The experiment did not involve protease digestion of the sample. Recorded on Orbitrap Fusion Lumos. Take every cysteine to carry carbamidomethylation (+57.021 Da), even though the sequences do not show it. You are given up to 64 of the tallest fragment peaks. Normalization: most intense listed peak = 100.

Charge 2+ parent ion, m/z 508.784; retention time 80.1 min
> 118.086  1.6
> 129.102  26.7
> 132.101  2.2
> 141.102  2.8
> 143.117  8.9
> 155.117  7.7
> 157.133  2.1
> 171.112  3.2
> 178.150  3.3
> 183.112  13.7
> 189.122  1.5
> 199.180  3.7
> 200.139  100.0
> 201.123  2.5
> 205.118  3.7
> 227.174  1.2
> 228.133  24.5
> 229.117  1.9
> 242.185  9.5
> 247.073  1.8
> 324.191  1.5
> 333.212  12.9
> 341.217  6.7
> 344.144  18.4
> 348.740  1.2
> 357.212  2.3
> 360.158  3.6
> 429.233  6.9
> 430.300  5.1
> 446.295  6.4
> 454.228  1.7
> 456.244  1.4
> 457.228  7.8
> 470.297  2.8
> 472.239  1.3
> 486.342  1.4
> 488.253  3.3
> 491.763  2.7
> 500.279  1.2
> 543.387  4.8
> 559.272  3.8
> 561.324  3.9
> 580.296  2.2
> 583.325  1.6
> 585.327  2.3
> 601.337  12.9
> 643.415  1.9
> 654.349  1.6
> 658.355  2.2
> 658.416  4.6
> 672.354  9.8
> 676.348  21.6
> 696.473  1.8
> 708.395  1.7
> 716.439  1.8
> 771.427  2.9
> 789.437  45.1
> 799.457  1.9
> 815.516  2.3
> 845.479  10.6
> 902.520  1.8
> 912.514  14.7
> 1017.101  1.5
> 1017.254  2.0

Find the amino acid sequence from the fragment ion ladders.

Precursor m/z 508.784, charge 2+, neutral mass 1015.553 Da.

y ions, from the C-terminus, starting at water plus a proton (19.018):
y1 118.086: +99.068 = V
y2 205.118: +87.032 = S
y3 333.212: +128.094 = K
y4 446.295: +113.083 = L/I
y5 561.324: +115.029 = D
y6 676.348: +115.024 = D
y7 789.437: +113.089 = L/I
y8 902.520: +113.083 = L/I
Final y -> MH+: 114.04 = N

b ions: N-terminus first, starting mass one proton (1.007):
b2 228.133: +227.126 = perhaps A + R, or L/I + N, or Q + V (order unknown)
b3 341.217: +113.084 = L/I
b4 456.244: +115.027 = D

The match is the peptide NLLDDLKSV. Its calculated mass is 1015.555 Da. The masses do not tell L from I, so that choice is not read from the ladders.

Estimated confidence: 98%
Annotated peaks:
mz,ion
118.086,y(1)
199.180,internal LL-28
200.139,a(2)
201.123,internal LD-28
205.118,y(2)
227.174,internal LL
228.133,b(2)
229.117,internal LD
242.185,internal LK
324.191,b(3)-17
333.212,y(3)
341.217,b(3)
344.144,internal LDD
357.212,internal DLK
446.295,y(4)
456.244,b(4)
457.228,internal LLDD
472.239,internal DDLK
561.324,y(5)
676.348,y(6)
771.427,y(7)-18
789.437,y(7)
902.520,y(8)